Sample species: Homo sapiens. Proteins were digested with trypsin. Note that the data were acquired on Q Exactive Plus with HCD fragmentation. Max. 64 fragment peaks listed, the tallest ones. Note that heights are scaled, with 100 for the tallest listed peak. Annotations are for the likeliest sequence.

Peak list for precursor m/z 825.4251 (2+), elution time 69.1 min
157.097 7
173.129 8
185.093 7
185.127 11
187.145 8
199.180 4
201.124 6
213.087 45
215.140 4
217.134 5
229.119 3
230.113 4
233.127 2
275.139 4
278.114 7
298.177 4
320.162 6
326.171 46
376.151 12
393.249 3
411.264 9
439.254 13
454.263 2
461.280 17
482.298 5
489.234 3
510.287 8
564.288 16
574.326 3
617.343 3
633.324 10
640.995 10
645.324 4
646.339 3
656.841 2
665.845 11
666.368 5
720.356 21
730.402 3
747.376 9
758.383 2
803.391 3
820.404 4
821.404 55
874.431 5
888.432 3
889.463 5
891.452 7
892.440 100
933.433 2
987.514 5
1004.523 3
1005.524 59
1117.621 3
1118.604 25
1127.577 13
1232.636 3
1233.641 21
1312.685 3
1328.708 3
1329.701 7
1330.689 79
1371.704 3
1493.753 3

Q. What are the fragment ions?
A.
- 892.440: y8
- 1330.689: y12
- 1005.524: y9
- 821.404: y7
- 326.171: internal PDL
- 213.087: internal PD
- 1118.604: y10
- 720.356: y6
- 1233.641: y11
- 461.280: y3
- 439.254: internal PDLL
- 376.151: internal YPD
- 665.845: y12 2+
- 185.127: y1
- 633.324: y5
- 747.376: y13 2+
- 185.093: internal PD-CO
- 157.097: b2
- 320.162: b3
- 201.124: internal DL-CO
- 874.431: y8-H2O
- 987.514: y9-H2O
- 645.324: b6
- 803.391: y7-H2O
- 1312.685: y12-H2O
- 229.119: internal DL
- 489.234: internal YPDL
- 1493.753: y13
- 656.841: y12-H2O 2+

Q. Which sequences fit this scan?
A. GVYPDLLATSGDYLR(+10)
Confidence: 99%

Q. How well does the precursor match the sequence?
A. The calculated m/z equals 825.4241; accordingly, the error equals +1.2 ppm.